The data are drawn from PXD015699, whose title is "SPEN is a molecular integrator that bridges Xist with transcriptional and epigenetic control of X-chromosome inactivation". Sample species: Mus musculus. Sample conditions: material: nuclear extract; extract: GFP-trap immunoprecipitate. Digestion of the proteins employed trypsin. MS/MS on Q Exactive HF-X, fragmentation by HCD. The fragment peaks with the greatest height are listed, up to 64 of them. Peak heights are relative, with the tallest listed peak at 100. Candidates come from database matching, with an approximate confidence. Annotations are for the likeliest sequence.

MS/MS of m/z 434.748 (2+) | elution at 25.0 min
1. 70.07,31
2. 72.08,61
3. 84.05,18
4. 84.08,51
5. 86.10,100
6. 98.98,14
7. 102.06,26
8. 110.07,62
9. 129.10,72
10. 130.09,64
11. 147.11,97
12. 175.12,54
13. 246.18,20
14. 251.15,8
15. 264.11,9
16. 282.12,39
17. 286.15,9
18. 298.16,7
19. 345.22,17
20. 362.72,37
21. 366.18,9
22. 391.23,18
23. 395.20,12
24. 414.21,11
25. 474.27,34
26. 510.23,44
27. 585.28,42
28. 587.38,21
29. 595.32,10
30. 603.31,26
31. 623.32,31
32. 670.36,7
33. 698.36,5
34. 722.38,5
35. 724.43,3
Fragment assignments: 147.11 = y1 +K, 246.18 = y2 +V, 587.38 = y5 +IDI, 724.43 = y6 +H, 362.72 = y6++, 391.23 = y7++ +G, 282.12 = b3 +SGH, 395.20 = b4 +I, 510.23 = b5 +D, 623.32 = b6 +I, 722.38 = b7 +V, 129.10 = y1-H2O, 130.09 = y1-NH3, 264.11 = b3-H2O, 595.32 = a6, 251.15 = internal-HI, 366.18 = internal-HID, 72.08 = Imm-V, 84.08 = Imm-K-NH3, 86.10 = Imm-L/I, 110.07 = Imm-H
Interpretation: SGHIDIVK (prob. 99%)
Modified residues: none
Chemical formula: C38H65N11O12
Explained intensity: 72%
Protein: BRCA1-associated RING domain protein 1 (Bard1, O70445)
Protein positions: 492-499
Residues whose order the peaks leave open: none
Probable co-eluting peptide: REQGNIEEAVR [z=3] - 175.12 = y1, 286.15 = b2, 345.22 = y3, 414.21 = b3, 474.27 = y4, 585.28 = b5, 603.31 = y5, 698.36 = b6